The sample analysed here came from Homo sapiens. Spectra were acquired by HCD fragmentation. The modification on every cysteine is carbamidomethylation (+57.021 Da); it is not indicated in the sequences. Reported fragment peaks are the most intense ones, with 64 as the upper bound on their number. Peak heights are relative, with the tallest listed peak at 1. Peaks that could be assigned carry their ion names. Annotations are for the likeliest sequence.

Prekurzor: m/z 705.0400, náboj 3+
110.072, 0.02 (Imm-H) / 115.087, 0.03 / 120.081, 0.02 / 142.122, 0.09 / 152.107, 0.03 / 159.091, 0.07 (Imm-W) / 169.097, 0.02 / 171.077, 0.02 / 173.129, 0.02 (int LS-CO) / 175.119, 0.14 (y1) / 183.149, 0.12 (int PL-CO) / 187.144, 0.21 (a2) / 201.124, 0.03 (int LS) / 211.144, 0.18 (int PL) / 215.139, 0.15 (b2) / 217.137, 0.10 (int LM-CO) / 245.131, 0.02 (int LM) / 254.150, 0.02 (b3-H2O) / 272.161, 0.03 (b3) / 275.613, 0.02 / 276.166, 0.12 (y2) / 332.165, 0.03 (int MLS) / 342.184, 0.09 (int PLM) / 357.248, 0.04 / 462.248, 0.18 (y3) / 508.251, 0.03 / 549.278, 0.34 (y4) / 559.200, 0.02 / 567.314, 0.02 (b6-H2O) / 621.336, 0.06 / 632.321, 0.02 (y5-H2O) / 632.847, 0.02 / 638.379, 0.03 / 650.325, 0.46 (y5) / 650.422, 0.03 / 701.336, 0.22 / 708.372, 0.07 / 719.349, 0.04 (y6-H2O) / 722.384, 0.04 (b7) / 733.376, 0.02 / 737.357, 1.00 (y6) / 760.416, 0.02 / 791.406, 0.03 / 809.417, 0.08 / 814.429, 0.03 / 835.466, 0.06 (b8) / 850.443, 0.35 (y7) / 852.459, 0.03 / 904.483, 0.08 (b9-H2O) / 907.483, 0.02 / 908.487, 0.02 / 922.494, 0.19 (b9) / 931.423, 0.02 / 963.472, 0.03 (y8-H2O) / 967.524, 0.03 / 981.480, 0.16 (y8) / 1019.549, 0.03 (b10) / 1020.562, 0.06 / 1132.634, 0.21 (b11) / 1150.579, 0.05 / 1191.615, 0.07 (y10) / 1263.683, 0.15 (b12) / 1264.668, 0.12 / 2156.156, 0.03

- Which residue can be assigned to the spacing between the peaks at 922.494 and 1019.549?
  Gap of 97.055 observed, consistent with residue mass 97.053 for proline (P).

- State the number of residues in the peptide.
  Peptide length = 19 residues.

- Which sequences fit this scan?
  ITGLAEHLSPLMLSTSWTR, 99%

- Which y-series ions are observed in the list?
  y1, y2, y3, y4, y5, y6, y7, y8 and y10.

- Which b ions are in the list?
  b2, b3, b7, b8, b9, b10, b11 and b12.

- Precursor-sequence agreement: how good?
  Theoretical m/z = 705.0419, thus error = -2.6 ppm.